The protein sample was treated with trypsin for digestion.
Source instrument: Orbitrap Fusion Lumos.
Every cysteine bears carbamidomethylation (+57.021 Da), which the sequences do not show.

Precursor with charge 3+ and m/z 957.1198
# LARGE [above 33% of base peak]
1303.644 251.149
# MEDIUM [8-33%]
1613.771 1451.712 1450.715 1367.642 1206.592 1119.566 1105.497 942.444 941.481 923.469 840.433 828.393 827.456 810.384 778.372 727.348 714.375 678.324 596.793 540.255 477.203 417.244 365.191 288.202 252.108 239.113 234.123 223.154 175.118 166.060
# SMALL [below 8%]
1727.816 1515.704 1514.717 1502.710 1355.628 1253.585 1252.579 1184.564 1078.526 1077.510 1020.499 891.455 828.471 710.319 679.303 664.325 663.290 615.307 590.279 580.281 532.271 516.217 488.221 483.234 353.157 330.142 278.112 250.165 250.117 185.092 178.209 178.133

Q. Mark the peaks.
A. 175.12 y1 | 288.20 y2 | 417.24 y3 | 532.27 y4 | 679.30 y5 | 778.37 y6 | 891.46 y7 | 1020.50 y8 | 1367.64 y11 | 1514.72 y12 | 251.15 b2 | 365.19 b3 | 580.28 b5 | 727.35 b6 | 840.43 b7 | 941.48 b8 | 596.79 b10^2+ | 678.32 b11^2+ | 1502.71 b12 | 615.31 y5-CH4SO | 714.38 y6-CH4SO | 827.46 y7-CH4SO | 1119.57 y9-CH4SO | 1206.59 y10-CH4SO | 1252.58 y10-H2O | 1303.64 y11-CH4SO | 1450.72 y12-CH4SO | 1613.77 y13-CH4SO | 1727.82 y14-CH4SO | 710.32 b6-NH3 | 923.47 b8-H2O | 223.15 a2 | 185.09 int PS | 239.11 int TH | 250.12 int NY-CO | 252.11 int HN | 278.11 int NY | 330.14 int NSQ | 353.16 int THN | 477.20 int NSQF | 516.22 int THNY | 590.28 int PSYEI | 1253.59 y10-H2O M+1 | 1451.71 y12-CH4SO M+1

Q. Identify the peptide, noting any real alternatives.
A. IHNSQFITHNYFPSYEIVM[+15.9949]DELR
Certainty: 0.99
Close rivals: none close

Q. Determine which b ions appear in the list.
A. b2, b3, b5, b6, b7, b8, b10, b11 and b12.

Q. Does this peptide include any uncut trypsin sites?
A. No, none.

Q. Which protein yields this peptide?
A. GSCFA domain-containing protein (Fjoh_1897, A5FIN8), residues 215 to 237.